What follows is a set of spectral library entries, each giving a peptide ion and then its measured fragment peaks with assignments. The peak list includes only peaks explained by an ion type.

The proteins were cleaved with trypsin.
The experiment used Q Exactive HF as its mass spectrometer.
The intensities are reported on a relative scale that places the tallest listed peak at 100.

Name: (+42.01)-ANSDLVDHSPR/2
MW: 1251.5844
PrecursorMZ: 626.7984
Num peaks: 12
129.112 11 immonium R
158.094 11 y1-NH3
175.119 36 y1
228.098 35 b2
272.172 31 y2
317.109 22 internal NSD
359.202 24 y3
412.149 18 b4-H2O
496.261 100 y4
611.289 43 y5
710.357 41 y6
823.442 21 y7
ID confidence: confident

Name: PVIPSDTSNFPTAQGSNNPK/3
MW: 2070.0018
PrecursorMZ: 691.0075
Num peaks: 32
120.081 100 immonium F
129.103 32 y1-H2O
130.086 5 y1-NH3
147.113 8 y1
169.134 51 a2
171.113 16 internal PT-CO
181.097 17 internal PT-H2O
185.092 8 internal PS
189.087 5 internal TS
197.128 85 b2
199.108 16 internal PT
226.155 6 y2-H2O
244.166 30 y2
300.118 11 internal PSD
310.212 20 b3
358.210 8 y3
398.203 6 internal PTAQ
401.165 13 internal PSDT
472.254 8 y4
559.280 7 y5
602.240 17 internal PSDTSN
609.324 8 b6
616.307 35 y6
744.364 13 y7
779.397 5 b8-H2O
798.371 8 y8-NH3
815.401 23 y8
894.422 7 b9-NH3
911.447 13 b9
916.451 18 y9
995.490 11 y10-H2O
1013.497 31 y10
ID confidence: confident

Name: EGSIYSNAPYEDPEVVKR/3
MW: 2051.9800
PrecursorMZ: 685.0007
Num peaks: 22
136.076 52 immonium Y
158.092 7 y1-NH3
169.060 17 b2-H2O
175.119 26 y1
202.082 10 internal SN
227.102 7 internal PE
233.129 33 internal PY-CO
256.091 19 b3-H2O
261.122 12 internal PY
274.103 9 b3
303.214 7 y2
369.177 11 b4-H2O
402.280 10 y3
436.180 10 internal YSNA
501.351 14 y4
505.191 17 internal PYED
630.389 8 y5
727.443 100 y6
842.471 11 y7
971.511 16 y8
1134.571 9 y9
1231.622 28 y10
ID confidence: confident